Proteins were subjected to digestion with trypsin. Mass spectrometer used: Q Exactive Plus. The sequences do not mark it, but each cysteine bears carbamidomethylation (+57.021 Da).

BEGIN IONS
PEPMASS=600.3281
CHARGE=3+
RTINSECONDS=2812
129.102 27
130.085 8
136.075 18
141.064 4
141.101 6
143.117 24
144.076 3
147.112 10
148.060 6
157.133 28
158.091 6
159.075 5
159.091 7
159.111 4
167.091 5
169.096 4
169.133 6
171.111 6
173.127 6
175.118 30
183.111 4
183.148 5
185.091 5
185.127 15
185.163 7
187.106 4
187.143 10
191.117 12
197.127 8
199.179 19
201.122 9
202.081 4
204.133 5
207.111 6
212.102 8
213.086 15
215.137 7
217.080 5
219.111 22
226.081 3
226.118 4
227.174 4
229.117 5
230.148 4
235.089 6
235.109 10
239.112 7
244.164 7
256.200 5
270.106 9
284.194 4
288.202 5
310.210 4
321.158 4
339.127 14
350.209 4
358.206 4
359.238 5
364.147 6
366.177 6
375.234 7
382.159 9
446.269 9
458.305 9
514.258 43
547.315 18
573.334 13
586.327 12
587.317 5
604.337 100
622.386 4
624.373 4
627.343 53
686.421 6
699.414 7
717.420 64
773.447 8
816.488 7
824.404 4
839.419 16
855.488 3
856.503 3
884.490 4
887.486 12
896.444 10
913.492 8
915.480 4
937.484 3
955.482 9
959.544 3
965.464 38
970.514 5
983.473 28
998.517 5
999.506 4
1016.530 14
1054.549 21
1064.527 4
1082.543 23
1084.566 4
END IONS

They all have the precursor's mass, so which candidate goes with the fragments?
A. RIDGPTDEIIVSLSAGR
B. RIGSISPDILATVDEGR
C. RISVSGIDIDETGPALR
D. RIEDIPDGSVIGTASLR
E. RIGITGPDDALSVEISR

Answer: D
Ion matches (b and y): 1 for A, 1 for B, 3 for C, 14 for D and 2 for E.

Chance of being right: 99%
Marked peaks:
- internal GT-H2O, 141.064
- internal IG-CO, 143.117
- y(1)-NH3, 158.091
- internal GT, 159.075
- internal SV-CO, 159.111
- internal SV-H2O, 169.096
- internal IG, 171.111
- internal SL-CO, 173.127
- y(1), 175.118
- internal SL-H2O, 183.111
- internal PD-CO, 185.091
- internal SV, 187.106
- b(3)-H2O^2, 191.117
- internal SL, 201.122
- internal PD, 213.086
- internal DI, 229.117
- internal PDG, 270.106
- y(2), 288.202
- y(7)-H2O^2, 350.209
- y(3)-NH3, 358.206
- y(3), 375.234
- y(4), 446.269
- b(4), 514.258
- y(5), 547.315
- y(6)-H2O, 586.327
- y(6), 604.337
- b(5), 627.343
- y(7)-H2O, 699.414
- y(7), 717.420
- y(8), 816.488
- b(7), 839.419
- b(8), 896.444
- a(9), 955.482
- b(9)-H2O, 965.464
- b(9), 983.473
- a(10), 1054.549
- b(10)-H2O, 1064.527
- b(10), 1082.543